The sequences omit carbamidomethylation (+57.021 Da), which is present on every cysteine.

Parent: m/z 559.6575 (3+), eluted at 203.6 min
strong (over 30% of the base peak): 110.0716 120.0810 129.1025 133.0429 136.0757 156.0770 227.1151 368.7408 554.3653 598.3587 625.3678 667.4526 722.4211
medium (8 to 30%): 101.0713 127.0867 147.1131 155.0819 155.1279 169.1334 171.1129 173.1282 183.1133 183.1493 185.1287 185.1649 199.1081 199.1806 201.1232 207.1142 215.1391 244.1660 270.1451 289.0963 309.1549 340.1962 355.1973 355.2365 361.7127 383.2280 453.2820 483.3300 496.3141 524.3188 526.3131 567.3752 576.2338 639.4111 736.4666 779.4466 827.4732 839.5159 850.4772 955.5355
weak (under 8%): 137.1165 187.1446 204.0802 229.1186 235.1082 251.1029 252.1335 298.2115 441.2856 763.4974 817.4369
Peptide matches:
1. KGLIAAICAGPTALLAH [99%]
Modifications: only the fixed ones | Calculated mass: 1675.9443 Da | Mass error: +3.8 ppm | Backbone bonds with an ion: 12 of 16 | Protein match: Parkinson disease protein 7 (PARK7, Q99497) | Position in protein: 99-115
Ions assigned:
110.0716	immonium H
133.0429	immonium C(cam)
156.0770	y1
227.1151	y2
252.1335	int PTA-H2O
270.1451	int PTA
289.0963	int CAG
298.2115	int LIA
340.1962	y3
355.2365	int GLIA
361.7127	y7^2
383.2280	int PTAL
453.2820	y4
483.3300	b5
496.3141	int PTALL
524.3188	y5
554.3653	b6
625.3678	y6
667.4526	b7
722.4211	y7
779.4466	y8
827.4732	b8
850.4772	y9
955.5355	b10

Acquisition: Organism(s): Homo sapiens. Recorded for this sample: material: formalin-fixed paraffin-embedded tumor tissue; clinical group: diffuse large B-cell lymphoma; mixed: patient tumor and super-SILAC cell line standard; extract: tryptic peptides, strong anion exchange fractionation. Fragmentation | HCD.